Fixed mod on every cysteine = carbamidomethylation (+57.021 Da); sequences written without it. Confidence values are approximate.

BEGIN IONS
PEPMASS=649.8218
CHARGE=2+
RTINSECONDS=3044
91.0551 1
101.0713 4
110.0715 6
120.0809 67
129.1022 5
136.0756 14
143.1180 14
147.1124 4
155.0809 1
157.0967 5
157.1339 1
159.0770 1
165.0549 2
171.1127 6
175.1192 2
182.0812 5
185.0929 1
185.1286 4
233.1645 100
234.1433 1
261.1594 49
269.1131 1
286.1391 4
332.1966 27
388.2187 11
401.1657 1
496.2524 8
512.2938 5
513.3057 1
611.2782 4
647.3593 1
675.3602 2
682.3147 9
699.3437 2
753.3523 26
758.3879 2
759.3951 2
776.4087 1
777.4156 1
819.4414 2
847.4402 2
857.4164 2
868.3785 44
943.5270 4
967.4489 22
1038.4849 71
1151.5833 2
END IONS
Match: FIAVDAADRASY, very high, 99%
Chemical formula: C58H87N15O19
Monoisotopic mass: 1297.6303 Da
Error: -0.9 ppm
Share of listed intensity explained: 87%
Cleavages seen: 9 of 11
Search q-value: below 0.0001
Precursor neutral mass: 1297.629 Da
Residues whose order the peaks leave open: F1-I2, R9-A10
Labelled peaks: 182.0812 = y1, 269.1131 = y2, 496.2524 = y4, 611.2782 = y5, 682.3147 = y6, 753.3523 = y7, 868.3785 = y8, 967.4489 = y9, 1038.4849 = y10, 261.1594 = b2, 332.1966 = b3, 233.1645 = a2, 143.1180 = internal AV-CO, 157.1339 = internal IA-CO, 159.0770 = internal AS, 171.1127 = internal AV, 185.1286 = internal IA, 286.1391 = internal AVD, 120.0809 = imm(F), 136.0756 = imm(Y)

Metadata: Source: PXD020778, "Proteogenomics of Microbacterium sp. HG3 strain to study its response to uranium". Taxon: Microbacterium sp. Conditions of this sample: strain: HG3. The digest was prepared with trypsin. The mass spectrometer was Q Exactive HF.